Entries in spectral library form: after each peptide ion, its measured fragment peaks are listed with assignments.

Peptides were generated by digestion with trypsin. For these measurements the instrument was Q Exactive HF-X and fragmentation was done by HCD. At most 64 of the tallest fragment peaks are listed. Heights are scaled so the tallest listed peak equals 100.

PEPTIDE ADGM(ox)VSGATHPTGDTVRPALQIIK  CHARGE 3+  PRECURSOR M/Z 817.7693
101.07	7	imm. Q
110.07	6	imm. H
129.10	18	y1-H2O
130.09	12	y1-NH3
133.06	17	?
147.11	28	y1
205.07	9	internal GM(ox)
210.03	8	?
221.13	8	?
243.11	12	?
243.14	6	?
244.10	31	b3
260.20	18	y2
261.12	10	?
281.13	6	?
299.14	9	?
300.95	10	?
320.09	9	internal DGM(ox)
327.13	8	b4-CH4SO
373.12	9	b4-H2O
391.13	41	b4
426.21	12	b5-CH4SO
454.21	7	?
462.21	12	a5
490.20	14	b5
553.28	7	?
569.88	24	y10++
654.70	9	?
660.31	7	?
682.32	9	?
688.07	8	?
734.42	14	?
736.74	10	y21+++
754.95	61	y14++
755.75	34	y22+++
769.42	12	?
769.93	7	?
773.40	16	?
790.44	11	?
791.43	10	?
794.43	7	?
796.44	75	precursor-CH4SO+++
800.37	6	?
811.77	18	precursor-H2O+++
823.48	20	y15++
851.96	9	?
874.01	26	y16++
908.50	6	?
909.53	12	y17++
917.46	19	?
938.04	52	y18++
943.39	8	?
972.55	7	y19-H2O++
975.96	7	?
981.56	100	y19++
1031.09	36	y20++
1040.01	19	b21++
1064.55	7	?
1096.56	19	b22++
1132.64	7	?
1133.64	8	?
1153.11	8	b23++
1153.59	9	?
1508.89	11	y14
Certainty: confident, 99%

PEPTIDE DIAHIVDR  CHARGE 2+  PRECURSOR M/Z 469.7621
101.07	6	?
102.06	5	?
110.07	43	imm. H
120.08	12	?
129.10	18	?
130.09	9	?
136.08	13	?
141.10	4	?
147.11	12	?
156.10	3	?
157.14	41	internal IA-CO
158.09	4	y1-NH3
159.08	4	?
166.06	4	?
173.13	4	?
175.12	45	y1
181.11	7	internal AH-CO
183.11	5	?
185.13	15	internal IA
187.15	3	?
192.08	6	?
199.11	3	?
201.13	100	a2
209.11	27	internal AH
223.16	7	internal HI-CO
227.11	5	?
228.14	4	?
229.12	37	b2
234.15	6	?
242.15	9	?
249.16	10	?
251.15	7	internal HI
260.20	5	?
273.12	3	y2-NH3
284.13	6	?
290.15	5	y2
293.17	14	?
300.16	4	b3
320.19	75	y5++
322.19	9	internal IAH
329.18	8	?
347.23	4	?
355.70	53	y6++
389.22	35	y3
400.23	4	?
400.56	5	?
405.23	4	?
409.22	8	a4
412.25	8	y7++
417.24	3	?
421.26	9	?
437.22	18	b4
461.25	5	precursor-NH3++
475.29	7	?
488.29	3	?
499.34	4	?
500.35	4	?
502.30	72	y4
550.31	6	b5
574.37	7	?
585.34	17	?
639.36	47	y5
675.41	32	?
710.40	57	y6
Certainty: confident, 99%

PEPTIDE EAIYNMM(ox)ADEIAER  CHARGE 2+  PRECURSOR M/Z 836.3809
101.07	7	?
129.10	7	?
133.09	5	?
136.08	53	imm. Y
147.11	6	?
173.09	17	a2
173.13	65	?
175.12	23	y1
183.08	14	b2-H2O
201.09	100	b2
201.12	44	?
215.14	8	internal EI-CO
242.15	6	?
243.14	6	internal EI
246.18	7	?
249.16	11	internal IY-CO
268.17	12	?
277.16	7	internal IY
278.12	27	internal YN
296.16	16	b3-H2O
304.17	12	y2
314.17	53	b3
330.17	26	?
346.19	6	?
357.18	10	?
375.20	34	y3
391.20	10	internal IYN
443.26	6	?
468.21	9	?
488.29	16	y4
520.30	7	?
541.24	9	y9++
546.27	8	?
574.25	13	b5-NH3
575.82	6	?
586.33	15	?
599.32	6	y5-H2O
617.33	21	y5
671.28	6	y11-NH3++
679.80	11	y11++
704.32	10	b6-H2O
704.91	6	?
732.36	27	y6
762.42	12	?
762.92	13	?
803.40	54	y7
817.93	9	?
818.44	10	?
819.42	7	?
826.45	11	?
882.99	7	?
883.49	9	?
886.44	26	y8-CH4SO
947.52	8	?
950.44	52	y8
1017.48	24	y9-CH4SO
1039.59	24	?
1047.58	6	?
1081.48	45	y9
1131.52	31	y10-CH4SO
1195.52	52	y10
1206.49	7	?
1294.59	22	y11-CH4SO
1358.59	36	y11
Certainty: confident, 99%

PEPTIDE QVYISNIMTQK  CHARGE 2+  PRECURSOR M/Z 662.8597
101.07	14	a1
104.05	9	imm. M
110.07	21	?
120.08	56	?
129.10	31	y1-H2O
130.09	9	y1-NH3
136.08	90	imm. Y
147.11	23	y1
171.11	9	?
175.12	11	?
182.13	38	?
183.12	46	internal IS-H2O
200.14	100	a2
201.13	10	internal IS
209.14	11	?
210.13	34	b2-H2O
211.11	10	b2-NH3
217.14	28	internal IM-CO
219.13	9	?
221.13	52	?
226.12	23	?
228.14	47	b2
234.15	36	?
237.14	17	?
245.13	20	internal IM
249.13	20	?
249.16	22	?
258.15	13	y2-NH3
270.18	9	?
275.17	11	y2
283.15	11	?
315.17	11	internal ISN
349.18	17	?
373.19	18	b3-H2O
374.18	17	b3-NH3
376.22	40	y3
379.21	46	?
391.20	16	b3
393.14	12	?
459.27	9	?
463.22	34	?
478.29	34	?
507.26	30	y4
528.30	12	?
600.28	9	?
620.35	8	y5
625.36	17	?
626.28	78	?
645.34	20	?
653.85	54	precursor-H2O++
734.40	19	y6
773.35	54	?
800.45	8	b7-H2O
821.43	88	y7
841.43	17	?
874.40	83	?
934.51	35	y8
956.45	13	?
979.52	12	?
980.52	14	?
985.48	10	?
1013.48	37	?
1079.58	17	?
1097.58	65	y9
Certainty: confident, 99%

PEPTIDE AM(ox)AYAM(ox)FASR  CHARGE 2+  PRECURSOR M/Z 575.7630
101.07	7	?
104.05	11	imm. M
110.07	13	?
120.08	18	imm. F
127.09	12	?
129.10	32	?
130.09	10	?
136.08	13	imm. Y
138.06	100	?
147.11	20	?
155.08	27	b2-CH4SO
175.12	12	y1
183.12	7	?
187.09	11	?
202.06	35	?
204.14	8	?
205.10	9	?
212.11	7	?
217.08	9	?
219.08	57	b2
226.12	13	b3-CH4SO
228.14	12	?
233.10	10	?
243.11	8	?
244.17	9	?
249.09	7	?
275.21	6	?
290.12	35	b3
300.93	6	?
308.16	8	?
325.19	9	?
333.19	6	y3
363.21	8	?
364.21	8	?
373.21	28	?
413.73	10	?
478.26	8	?
480.27	12	y4
509.76	6	?
511.76	11	?
518.80	7	?
522.26	6	?
539.29	6	?
543.76	16	precursor-CH4SO++
557.30	31	?
558.29	22	?
563.30	8	y5-CH4SO
567.31	7	?
620.32	9	?
627.30	12	y5
634.34	26	y6-CH4SO
689.39	9	?
698.34	33	y6
719.38	8	?
720.39	12	?
797.41	29	y7-CH4SO
820.44	6	?
821.43	12	?
826.45	20	?
861.40	26	y7
868.44	67	y8-CH4SO
921.48	10	?
922.48	19	?
932.44	53	y8
Certainty: confident, 99%